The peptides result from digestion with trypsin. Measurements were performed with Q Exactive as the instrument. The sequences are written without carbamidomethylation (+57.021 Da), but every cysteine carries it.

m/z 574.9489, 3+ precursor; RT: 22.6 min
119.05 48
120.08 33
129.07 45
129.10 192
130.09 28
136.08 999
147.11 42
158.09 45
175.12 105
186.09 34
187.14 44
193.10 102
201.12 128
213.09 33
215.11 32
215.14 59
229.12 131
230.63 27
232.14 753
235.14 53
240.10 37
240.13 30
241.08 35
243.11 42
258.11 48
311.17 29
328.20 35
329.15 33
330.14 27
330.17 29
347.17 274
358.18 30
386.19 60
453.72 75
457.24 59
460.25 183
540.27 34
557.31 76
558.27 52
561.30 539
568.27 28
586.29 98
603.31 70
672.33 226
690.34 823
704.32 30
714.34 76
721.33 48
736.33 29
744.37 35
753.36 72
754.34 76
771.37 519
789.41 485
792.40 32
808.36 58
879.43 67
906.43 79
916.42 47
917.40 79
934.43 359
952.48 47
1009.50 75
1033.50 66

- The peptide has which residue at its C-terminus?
  R = arginine.

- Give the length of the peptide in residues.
  Number of residues: 15.

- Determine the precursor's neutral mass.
  The calculation (m/z − 1.00728) × 3 returns 1721.825 Da.

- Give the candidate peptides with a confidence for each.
  * KQAEEQGYVETLDGR (confidence 0.99)

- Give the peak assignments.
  [(120.08, "b2-H2O 2+"), (136.08, "Imm-Y"), (158.09, "y1-NH3"), (175.12, "y1"), (186.09, "int(QG)"), (187.14, "int(TL-CO)"), (201.12, "int(VE-CO)"), (215.11, "y2-NH3"), (215.14, "int(TL)"), (229.12, "int(VE)"), (230.63, "y4 2+"), (232.14, "y2"), (240.10, "int(EQ-H2O)"), (240.13, "b2-NH3"), (258.11, "int(EQ)"), (311.17, "b3-NH3"), (328.20, "b3"), (329.15, "y3-H2O"), (330.14, "y3-NH3"), (330.17, "int(VET)"), (347.17, "y3"), (386.19, "b7 2+"), (457.24, "b4"), (460.25, "y4"), (561.30, "y5"), (568.27, "b5-H2O"), (586.29, "b5"), (672.33, "y6-H2O"), (690.34, "y6"), (714.34, "b6"), (753.36, "b7-H2O"), (754.34, "b7-NH3"), (771.37, "b7"), (789.41, "y7"), (906.43, "a8"), (916.42, "b8-H2O"), (917.40, "b8-NH3"), (934.43, "b8"), (952.48, "y8"), (1009.50, "y9"), (1033.50, "b9")]

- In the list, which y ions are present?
  y1, y2, y3, y4, y5, y6, y7, y8 and y9.

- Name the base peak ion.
  You are looking at Imm-Y at m/z 136.08, which corresponds to the immonium ion of tyrosine.

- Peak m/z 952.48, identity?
  m/z 952.48 is assigned as y8, that is, the last 8 residues (YVETLDGR), charge 1+.